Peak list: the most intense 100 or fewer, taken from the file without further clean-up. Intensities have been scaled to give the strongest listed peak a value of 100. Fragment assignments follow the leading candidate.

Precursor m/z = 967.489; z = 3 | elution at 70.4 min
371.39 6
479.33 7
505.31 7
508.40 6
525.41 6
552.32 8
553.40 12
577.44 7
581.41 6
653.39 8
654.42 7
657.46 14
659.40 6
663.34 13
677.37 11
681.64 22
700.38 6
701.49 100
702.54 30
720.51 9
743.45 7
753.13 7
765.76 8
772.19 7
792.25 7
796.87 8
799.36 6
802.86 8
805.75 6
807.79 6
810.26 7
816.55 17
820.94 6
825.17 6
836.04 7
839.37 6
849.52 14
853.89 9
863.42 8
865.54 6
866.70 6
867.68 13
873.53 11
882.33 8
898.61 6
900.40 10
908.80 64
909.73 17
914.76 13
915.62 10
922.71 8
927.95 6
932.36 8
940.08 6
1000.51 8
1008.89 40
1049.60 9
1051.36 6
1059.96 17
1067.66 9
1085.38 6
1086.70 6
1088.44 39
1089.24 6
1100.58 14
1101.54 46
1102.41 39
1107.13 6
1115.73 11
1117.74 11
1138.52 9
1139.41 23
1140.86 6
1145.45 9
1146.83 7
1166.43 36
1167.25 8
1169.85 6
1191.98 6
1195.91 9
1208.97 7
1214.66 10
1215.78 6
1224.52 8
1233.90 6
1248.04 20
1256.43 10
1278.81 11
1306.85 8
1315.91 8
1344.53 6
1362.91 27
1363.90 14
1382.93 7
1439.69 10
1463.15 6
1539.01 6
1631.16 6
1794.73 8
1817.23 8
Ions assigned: 505.31 is y4; 552.32 is b5-H2O; 701.49 is y6; 702.54 is y6 13C; 720.51 is b12^2+; 816.55 is y7; 908.80 is y16^2+; 1008.89 is y18^2+; 1067.66 is b9-H2O; 1100.58 is b19^2+; 1101.54 is y19^2+; 1166.43 is y20^2+; 1248.04 is y21^2+; 1362.91 is y12 or y23-H2O^2+; 1439.69 is b12; 1539.01 is b13
ID: GTFTYEWTVPKEVGPTYKDPVC(+71.04)LAK (70%)

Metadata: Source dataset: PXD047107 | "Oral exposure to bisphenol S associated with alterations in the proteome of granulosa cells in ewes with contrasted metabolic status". The biological material was derived from Ovis aries. The sample: strain: Ile-de-France; material: granulosa cells from preovulatory follicles; fraction: gel band 1. The proteins had been digested by trypsin. Mass spectrometer: LTQ Orbitrap Velos. The fragment scans are low resolution (about ±0.5 m/z).